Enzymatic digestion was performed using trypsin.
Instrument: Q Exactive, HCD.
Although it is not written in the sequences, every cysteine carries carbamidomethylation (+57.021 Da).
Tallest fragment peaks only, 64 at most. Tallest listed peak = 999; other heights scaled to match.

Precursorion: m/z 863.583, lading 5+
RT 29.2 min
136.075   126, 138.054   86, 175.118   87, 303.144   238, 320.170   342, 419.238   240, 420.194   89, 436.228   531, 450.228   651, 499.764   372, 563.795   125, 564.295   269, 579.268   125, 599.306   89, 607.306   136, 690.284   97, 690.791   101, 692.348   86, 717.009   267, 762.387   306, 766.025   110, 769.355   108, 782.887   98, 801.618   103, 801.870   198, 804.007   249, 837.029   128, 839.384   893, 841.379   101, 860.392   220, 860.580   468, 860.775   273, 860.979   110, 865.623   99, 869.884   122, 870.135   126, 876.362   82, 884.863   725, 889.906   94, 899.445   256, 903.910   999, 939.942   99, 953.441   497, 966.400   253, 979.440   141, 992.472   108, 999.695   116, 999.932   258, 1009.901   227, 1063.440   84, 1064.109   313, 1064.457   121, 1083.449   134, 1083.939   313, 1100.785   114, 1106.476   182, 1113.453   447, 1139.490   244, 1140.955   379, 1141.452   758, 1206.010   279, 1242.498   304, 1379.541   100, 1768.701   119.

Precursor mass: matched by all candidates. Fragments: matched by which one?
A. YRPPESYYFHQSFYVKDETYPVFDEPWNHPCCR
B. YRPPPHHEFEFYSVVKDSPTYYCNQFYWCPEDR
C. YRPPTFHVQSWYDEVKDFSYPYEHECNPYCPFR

C; YRPPTFHVQSWYDEVKDFSYPYEHECNPYCPFR.

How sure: very high, 99%
Peak annotations:
- 136.075: Imm-Y
- 175.118: y1
- 303.144: b2-NH3
- 320.170: b2
- 419.238: y3
- 420.194: y6++
- 450.228: b7++
- 499.764: b8++
- 563.795: b9++
- 579.268: y4
- 607.306: b10++
- 690.284: y10++
- 690.791: y10++ 13C
- 717.009: b17+++
- 762.387: b6
- 766.025: b18+++
- 839.384: y6
- 876.362: y13-NH3++
- 884.863: y13++
- 899.445: b7
- 903.910: b14++
- 953.441: y7
- 966.400: y14++
- 1009.901: y15++
- 1063.440: y24+++
- 1083.449: y16++
- 1113.453: y8
- 1140.955: y17++
- 1141.452: y17++ 13C
- 1242.498: y9
- 1379.541: y10
- 1768.701: y13